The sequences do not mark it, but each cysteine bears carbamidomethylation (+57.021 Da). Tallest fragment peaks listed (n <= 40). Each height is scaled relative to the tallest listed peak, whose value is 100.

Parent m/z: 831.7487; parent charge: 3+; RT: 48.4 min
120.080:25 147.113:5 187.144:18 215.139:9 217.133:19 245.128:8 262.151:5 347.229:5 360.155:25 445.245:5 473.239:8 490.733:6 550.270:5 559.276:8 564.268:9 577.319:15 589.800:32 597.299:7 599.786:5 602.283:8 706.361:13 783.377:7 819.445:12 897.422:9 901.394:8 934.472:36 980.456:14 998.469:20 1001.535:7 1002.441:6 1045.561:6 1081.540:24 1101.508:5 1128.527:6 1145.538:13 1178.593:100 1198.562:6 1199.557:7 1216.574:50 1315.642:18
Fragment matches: y1 +K = 147.113 | y3 +SL = 347.229 | y5 +TE = 577.319 | y6 +E = 706.361 | y7 +I = 819.445 | y8 +D = 934.472 | y9 +F = 1081.540 | y10 +P = 1178.593 | y10^2 = 589.800 | b2 +TL = 215.139 | b6 = 597.299 | b7 +W = 783.377 | b8 +N = 897.422 | b9 +T = 998.469 | b10 +F = 1145.538 | b11 +A = 1216.574 | b12 +V = 1315.642 | b9-18 = 980.456 | b9-18^2 = 490.733 | b10-18^2 = 564.268 | b11-18 = 1198.562 | b11-17 = 1199.557 | b11-18^2 = 599.786 | a2 = 187.144 | internal PF-28 = 217.133 | internal PF = 245.128 | internal PFD = 360.155 | internal PFDI = 473.239 | internal PFDIE = 602.283 | immonium F = 120.080
Candidate: TLTSGHWNTFAVPFDIETESLK
Match probability: 99%
Runners-up: n/a
Elemental formula: C114H169N27O36; Precursor error: +0.8 ppm; Intensity explained: 90%; Measured neutral mass: 2492.224 Da; Residues the ladder does not order: T1-L2, T3-H6, T18-E19, S20-L21

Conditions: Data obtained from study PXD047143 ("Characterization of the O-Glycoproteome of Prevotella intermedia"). The sample was sourced from Prevotella intermedia ATCC 25611 = DSM 20706. Recorded for this sample: strain: ATCC 25611. The sample was digested using trypsin. The experiment used Orbitrap Fusion Lumos as its mass spectrometer.